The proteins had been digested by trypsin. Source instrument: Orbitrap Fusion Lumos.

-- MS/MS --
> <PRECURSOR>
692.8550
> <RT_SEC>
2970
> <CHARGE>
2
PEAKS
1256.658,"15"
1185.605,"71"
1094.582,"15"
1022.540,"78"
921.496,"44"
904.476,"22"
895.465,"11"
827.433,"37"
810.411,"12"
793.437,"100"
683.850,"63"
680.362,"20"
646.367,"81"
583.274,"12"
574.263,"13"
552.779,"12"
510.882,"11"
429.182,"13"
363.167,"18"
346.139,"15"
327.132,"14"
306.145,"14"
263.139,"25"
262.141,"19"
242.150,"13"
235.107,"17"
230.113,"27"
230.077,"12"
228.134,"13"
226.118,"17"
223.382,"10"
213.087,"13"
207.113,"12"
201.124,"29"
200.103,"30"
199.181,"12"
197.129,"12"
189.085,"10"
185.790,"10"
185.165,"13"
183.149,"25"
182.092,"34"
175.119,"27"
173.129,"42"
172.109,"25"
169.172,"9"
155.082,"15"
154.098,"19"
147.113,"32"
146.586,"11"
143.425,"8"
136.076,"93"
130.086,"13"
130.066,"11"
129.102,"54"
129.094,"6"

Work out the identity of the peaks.
263.139 y2, 646.367 y6, 793.437 y7, 921.496 y8, 1022.540 y9, 1185.605 y10, 200.103 b2, 363.167 b3, 904.476 y8-NH3, 182.092 b2-H2O, 346.139 b3-NH3, 574.263 b5-H2O, 552.779 b10-H2O^2, 172.109 a2, 683.850 precursor-H2O^2, 207.113 AY-CO internal, 228.134 GGL internal, 230.113 TQ internal, 235.107 AY internal, 136.076 imm. Y

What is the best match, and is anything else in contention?
QAYTQFGGLRPF [0.99]

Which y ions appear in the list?
y2, y6, y7, y8, y9 and y10.

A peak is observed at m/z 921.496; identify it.
m/z: 921.496 | Ion: y8 | Description: the last 8 residues (QFGGLRPF), charge 1+

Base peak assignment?
Ion: y7. m/z: 793.437. Corresponds to the last 7 residues (FGGLRPF), charge 1+.

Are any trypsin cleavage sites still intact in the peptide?
No, none.